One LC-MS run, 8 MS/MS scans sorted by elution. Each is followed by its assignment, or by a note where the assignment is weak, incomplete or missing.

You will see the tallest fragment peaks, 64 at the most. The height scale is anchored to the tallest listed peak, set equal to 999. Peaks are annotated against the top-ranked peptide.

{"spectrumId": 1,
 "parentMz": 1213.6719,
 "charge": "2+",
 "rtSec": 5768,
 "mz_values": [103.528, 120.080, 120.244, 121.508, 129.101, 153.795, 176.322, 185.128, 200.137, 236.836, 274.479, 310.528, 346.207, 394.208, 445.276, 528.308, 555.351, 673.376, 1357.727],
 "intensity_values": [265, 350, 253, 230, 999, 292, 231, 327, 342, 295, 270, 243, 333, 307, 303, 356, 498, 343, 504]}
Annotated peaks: 346.21 (y3+ +AQK), 445.28 (y4+ +V), 673.38 (y6+ +VE), 1357.73 (y13+), 555.35 (b5+), 129.10 (y1-H2O+), 120.08 (Imm-F)
Call: KILAELAVNDPNAFAALVEVAQK selected as M+2, toss-up
Measured neutral mass: 2425.329 Da (M+2 peak)

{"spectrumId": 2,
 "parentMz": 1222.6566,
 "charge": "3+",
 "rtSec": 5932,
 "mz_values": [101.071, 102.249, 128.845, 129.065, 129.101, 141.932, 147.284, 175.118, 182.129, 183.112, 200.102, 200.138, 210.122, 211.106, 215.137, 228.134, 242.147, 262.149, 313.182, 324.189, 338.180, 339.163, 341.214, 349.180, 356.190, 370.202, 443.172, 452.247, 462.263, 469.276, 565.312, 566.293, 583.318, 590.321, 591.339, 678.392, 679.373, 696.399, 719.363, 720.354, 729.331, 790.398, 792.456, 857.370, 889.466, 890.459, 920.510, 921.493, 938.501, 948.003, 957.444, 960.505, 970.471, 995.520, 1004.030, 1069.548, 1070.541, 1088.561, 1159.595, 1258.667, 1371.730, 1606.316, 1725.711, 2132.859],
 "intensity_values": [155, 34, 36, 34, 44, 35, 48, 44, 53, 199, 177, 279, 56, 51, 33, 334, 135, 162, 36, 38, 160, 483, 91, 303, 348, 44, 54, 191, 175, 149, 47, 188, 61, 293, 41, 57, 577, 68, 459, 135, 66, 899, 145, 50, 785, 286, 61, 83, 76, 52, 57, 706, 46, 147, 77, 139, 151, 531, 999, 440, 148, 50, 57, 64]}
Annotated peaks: 175.12 (y1+ +R), 262.15 (y2+ +S), 349.18 (y3+ +S), 462.26 (y4+ +L), 590.32 (y5+ +Q), 719.36 (y6+ +E), 790.40 (y7+ +A), 889.47 (y8+ +V), 960.51 (y9+ +A), 1088.56 (y10+ +Q), 1159.60 (y11+ +A), 1258.67 (y12+ +V), 215.14 (b2+ +LT), 200.10 (int AQ), 200.14 (int QV-CO), 228.13 (int QV), 242.15 (int QL), 341.21 (int VQL), 356.19 (int QVQ), 443.17 (int PETD), 469.28 (int QVQL), 101.07 (Imm-Q)
Call: LTGKQVQLN[+0.9840]ILEVKSPETDAQLVAQAVAEQLSSR selected as M+1, toss-up / LTGKQ[+0.9840]VQLNILEVKSPETDAQLVAQAVAEQLSSR selected as M+1, long shot / LTGKQVQ[+0.9840]LNILEVKSPETDAQLVAQAVAEQLSSR selected as M+1, long shot / LTGKQVQLNILEVKSPETDAQ[+0.9840]LVAQAVAEQLSSR selected as M+1, long shot
Measured neutral mass: 3664.948 Da (M+1 peak)

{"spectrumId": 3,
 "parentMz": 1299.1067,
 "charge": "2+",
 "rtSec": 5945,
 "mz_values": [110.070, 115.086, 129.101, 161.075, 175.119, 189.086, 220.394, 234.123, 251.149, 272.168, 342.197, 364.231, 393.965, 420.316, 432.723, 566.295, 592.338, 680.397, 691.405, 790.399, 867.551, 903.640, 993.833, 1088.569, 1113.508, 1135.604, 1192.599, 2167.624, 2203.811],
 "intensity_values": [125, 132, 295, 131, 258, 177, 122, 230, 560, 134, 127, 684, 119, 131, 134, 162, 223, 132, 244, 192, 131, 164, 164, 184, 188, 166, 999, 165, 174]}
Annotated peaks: 175.12 (y1+ +R), 272.17 (y2+ +P), 1113.51 (y10+), 251.15 (b2+ +LH), 364.23 (b3+ +I), 592.34 (b5+ +LD), 691.41 (b6+ +V), 790.40 (b14++), 342.20 (int ILD), 110.07 (Imm-H)
Call: LHILDVMMEAIDTPDEMSPNAPR selected as M+2, very likely
Backbone bonds with an ion: 8 of 22 | Measured neutral mass: 2596.199 Da (M+2 peak) | Order not shown by the fragments: L1-H2, L4-D5, M7-T13, D15-A21

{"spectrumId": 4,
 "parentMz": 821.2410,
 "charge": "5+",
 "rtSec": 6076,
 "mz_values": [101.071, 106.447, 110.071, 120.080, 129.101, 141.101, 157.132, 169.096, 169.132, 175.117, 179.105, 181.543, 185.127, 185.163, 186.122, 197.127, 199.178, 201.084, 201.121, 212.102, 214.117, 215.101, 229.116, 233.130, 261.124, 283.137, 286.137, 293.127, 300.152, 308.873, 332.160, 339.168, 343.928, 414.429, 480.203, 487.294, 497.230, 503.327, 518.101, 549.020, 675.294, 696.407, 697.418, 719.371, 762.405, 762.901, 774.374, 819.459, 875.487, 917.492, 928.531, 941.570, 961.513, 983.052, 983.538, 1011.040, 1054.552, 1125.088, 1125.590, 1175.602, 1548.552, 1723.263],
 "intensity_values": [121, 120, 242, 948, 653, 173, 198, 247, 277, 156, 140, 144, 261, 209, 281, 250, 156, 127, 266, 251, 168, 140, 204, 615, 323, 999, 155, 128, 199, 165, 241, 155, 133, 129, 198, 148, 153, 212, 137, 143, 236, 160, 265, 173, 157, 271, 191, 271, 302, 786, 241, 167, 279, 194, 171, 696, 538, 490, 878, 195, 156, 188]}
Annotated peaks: 175.12 (y1+ +R), 503.33 (y4+ +VKT), 917.49 (y8+), 1054.55 (y9+ +H), 1125.59 (y10+ +A), 762.41 (y14++), 875.49 (y16++ +LI), 1011.04 (y19++ +GDV), 1125.09 (y21++ +DL), 261.12 (b2+ +M[+15.9949]L), 332.16 (b3+ +A), 675.29 (b6+ +EDV), 197.13 (b2-CH4SO+), 233.13 (a2+), 283.14 (int PAN), 286.14 (int IDG), 300.15 (int IDA), 497.23 (int PANVD), 110.07 (Imm-H), 762.90 (y14++ isotope)
Call: M[+15.9949]LAEDVVIDGKVIAPANVDLGDVLIDALVAHGVEEVKTR selected as M+2, very likely
Backbone bonds with an ion: 12 of 38 | Measured neutral mass: 4101.169 Da (M+2 peak) | Order not shown by the fragments: M1-L2, E4-V6, V7-V18, D19-L20, G21-V23, D26-V29, G32-E35, V36-T38

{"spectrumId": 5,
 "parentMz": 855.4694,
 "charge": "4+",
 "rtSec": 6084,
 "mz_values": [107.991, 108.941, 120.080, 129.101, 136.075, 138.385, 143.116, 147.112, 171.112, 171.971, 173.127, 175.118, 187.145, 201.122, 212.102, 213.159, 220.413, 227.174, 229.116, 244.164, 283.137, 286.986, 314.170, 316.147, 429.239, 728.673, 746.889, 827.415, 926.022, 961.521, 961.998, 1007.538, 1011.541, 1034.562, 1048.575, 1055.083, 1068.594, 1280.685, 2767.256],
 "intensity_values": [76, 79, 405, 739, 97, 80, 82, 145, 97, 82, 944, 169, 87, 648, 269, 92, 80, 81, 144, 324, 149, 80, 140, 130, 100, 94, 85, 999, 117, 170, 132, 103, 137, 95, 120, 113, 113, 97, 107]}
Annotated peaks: 147.11 (y1+ +K), 244.16 (y2+ +P), 429.24 (y4+ +NA), 827.42 (y8+), 1011.54 (y10+ +AL), 1034.56 (y20++), 1068.59 (b10+), 129.10 (y1-H2O+), 283.14 (int PNA), 314.17 (int LAE), 120.08 (Imm-F)
Call: KILAELAVN[+0.9840]DPNAFAALVEVAQKALPSDVNAPK selected as M+1, long shot / KILAELAVNDPNAFAALVEVAQKALPSDVNAPK selected as M+2, long shot / KILAELAVNDPNAFAALVEVAQ[+0.9840]KALPSDVNAPK selected as M+1, long shot
The extra dalton could be deamidation or an isotope peak.
Measured neutral mass: 3417.848 Da (M+1 peak)

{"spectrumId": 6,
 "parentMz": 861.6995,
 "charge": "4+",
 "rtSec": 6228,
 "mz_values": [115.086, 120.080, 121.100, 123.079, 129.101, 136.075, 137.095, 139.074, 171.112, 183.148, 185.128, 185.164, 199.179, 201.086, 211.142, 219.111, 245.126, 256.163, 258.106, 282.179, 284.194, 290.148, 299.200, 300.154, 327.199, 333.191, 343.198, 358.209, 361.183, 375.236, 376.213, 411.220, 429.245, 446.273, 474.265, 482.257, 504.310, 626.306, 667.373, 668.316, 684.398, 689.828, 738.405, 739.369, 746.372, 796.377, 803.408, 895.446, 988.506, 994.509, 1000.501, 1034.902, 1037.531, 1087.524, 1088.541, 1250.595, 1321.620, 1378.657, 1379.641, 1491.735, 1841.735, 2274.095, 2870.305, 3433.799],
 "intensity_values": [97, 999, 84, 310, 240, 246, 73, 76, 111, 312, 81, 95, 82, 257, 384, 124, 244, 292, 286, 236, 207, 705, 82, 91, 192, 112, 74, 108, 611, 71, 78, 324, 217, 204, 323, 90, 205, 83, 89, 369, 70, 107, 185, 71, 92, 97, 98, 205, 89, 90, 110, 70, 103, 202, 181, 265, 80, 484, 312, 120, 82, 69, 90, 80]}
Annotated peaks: 376.21 (y4+), 504.31 (y5+ +K), 667.37 (y6+ +Y), 738.41 (y7+ +A), 1000.50 (y9+ +FD), 1087.52 (y10+ +S), 1250.60 (y11+ +Y), 1321.62 (y12+ +A), 1378.66 (y13+ +G), 689.83 (y13++), 1491.74 (y14+ +L), 746.37 (y14++), 1037.53 (y20++), 290.15 (b3+ +AAF), 361.18 (b4+ +A), 474.27 (b5+ +L), 684.40 (b7+ +PL), 129.10 (y1-H2O+), 358.21 (y4-H2O+), 115.09 (a2+), 333.19 (a4+), 446.27 (a5+), 171.11 (int VA), 183.15 (int LP-CO), 185.13 (int AL), 201.09 (int AE), 211.14 (int LP), 219.11 (int AF), 256.16 (int GVV), 258.11 (int AAD), 282.18 (int ALP), 284.19 (int GLL), 300.15 (int VAE), 327.20 (int AGVV), 411.22 (int PLAE), 429.25 (int FALP), 482.26 (int PLAEA), 120.08 (Imm-F), 136.08 (Imm-Y)
Call: AAFALPLAEAADAGVVAEGLLLGAYSFDAYKASAK selected as M+2, very likely
Backbone bonds with an ion: 15 of 34 | Measured neutral mass: 3442.769 Da (M+2 peak) | Order not shown by the fragments: A1-F3, P6-L7, A8-V15, V16-L21, F27-D28, A32-K35

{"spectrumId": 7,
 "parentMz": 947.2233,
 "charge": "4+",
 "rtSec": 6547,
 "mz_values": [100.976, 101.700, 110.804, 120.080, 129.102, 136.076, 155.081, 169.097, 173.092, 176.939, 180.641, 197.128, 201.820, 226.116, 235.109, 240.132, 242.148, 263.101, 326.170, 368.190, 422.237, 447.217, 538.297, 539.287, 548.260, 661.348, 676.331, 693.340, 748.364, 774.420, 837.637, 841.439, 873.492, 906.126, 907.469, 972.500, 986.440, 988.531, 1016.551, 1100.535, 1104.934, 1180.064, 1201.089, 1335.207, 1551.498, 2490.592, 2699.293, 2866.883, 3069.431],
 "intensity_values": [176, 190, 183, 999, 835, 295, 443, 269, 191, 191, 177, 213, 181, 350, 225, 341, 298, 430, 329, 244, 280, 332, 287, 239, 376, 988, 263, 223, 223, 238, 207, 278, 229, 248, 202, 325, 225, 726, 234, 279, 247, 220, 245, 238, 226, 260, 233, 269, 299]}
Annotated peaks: 447.22 (y5+), 548.26 (y6+ +T), 661.35 (y7+ +L), 774.42 (y8+ +I), 873.49 (y9+ +V), 988.53 (y10+ +D), 263.10 (b2+ +FD), 676.33 (b7+), 1016.55 (b11+), 129.10 (y1-H2O+), 235.11 (a2+), 226.12 (int AGP), 240.13 (int PAA), 242.15 (int AAV), 326.17 (int PVE), 422.24 (int PGAPV), 120.08 (Imm-F)
Call: FDVTAAAAVAVAGPAAPGAPVEAAAEQDEFDVILTGAGDK selected as M+3, toss-up
Measured neutral mass: 3784.864 Da (M+3 peak)

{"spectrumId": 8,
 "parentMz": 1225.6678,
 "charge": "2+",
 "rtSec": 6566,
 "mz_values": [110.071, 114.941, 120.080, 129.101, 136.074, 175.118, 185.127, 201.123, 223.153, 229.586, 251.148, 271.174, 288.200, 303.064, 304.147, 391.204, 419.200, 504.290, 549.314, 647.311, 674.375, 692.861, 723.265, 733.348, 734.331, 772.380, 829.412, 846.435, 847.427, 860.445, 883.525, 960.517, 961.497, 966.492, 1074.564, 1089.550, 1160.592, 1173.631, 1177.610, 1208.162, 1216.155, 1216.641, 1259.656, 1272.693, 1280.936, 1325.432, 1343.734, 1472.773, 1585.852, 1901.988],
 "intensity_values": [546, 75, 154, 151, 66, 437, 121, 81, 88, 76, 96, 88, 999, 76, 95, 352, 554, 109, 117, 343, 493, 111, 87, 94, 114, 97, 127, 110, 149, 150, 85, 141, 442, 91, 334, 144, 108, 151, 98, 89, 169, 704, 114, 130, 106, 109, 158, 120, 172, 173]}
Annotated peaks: 175.12 (y1+ +R), 288.20 (y2+ +L), 674.38 (y6+), 860.45 (y8+ +AD), 961.50 (y9+ +T), 1074.56 (y10+ +L), 1173.63 (y11+ +V), 1272.69 (y12+ +V), 1343.73 (y13+ +A), 1472.77 (y14+ +E), 1585.85 (y15+ +L), 549.31 (b5+), 1177.61 (b11+), 772.38 (y7-NH3+), 419.20 (b4-NH3+), 647.31 (b6-NH3+), 733.35 (b7-H2O+), 734.33 (b7-NH3+), 846.44 (b8-H2O+), 847.43 (b8-NH3+), 960.52 (b9-NH3+), 1089.55 (b10-NH3+), 1160.59 (b11-NH3+), 1259.66 (b12-NH3+), 271.17 (a3+), 1216.16 (precursor-H2O++), 1216.64 (precursor-NH3++), 201.12 (int SL), 223.15 (int LH-CO), 251.15 (int LH), 110.07 (Imm-H)
Call: QGLHIDSLLEAVVLTADASLDLR selected as M+1, near certain
Backbone bonds with an ion: 12 of 22 | Measured neutral mass: 2449.321 Da (M+1 peak) | Order not shown by the fragments: Q1-I5, D6-L8, A16-D17, A18-D21

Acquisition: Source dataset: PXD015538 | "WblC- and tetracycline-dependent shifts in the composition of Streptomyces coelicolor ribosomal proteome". Derived from Streptomyces coelicolor A3(2). Recorded for this sample: strain: A3(2); material: 70S ribosome fraction; genotype: wblC deletion mutant; treatment: tetracycline; dose: 0.25 µg/ml; time: 2 h. The digestion used trypsin. Spectra were acquired by HCD fragmentation; the instrument was Q Exactive.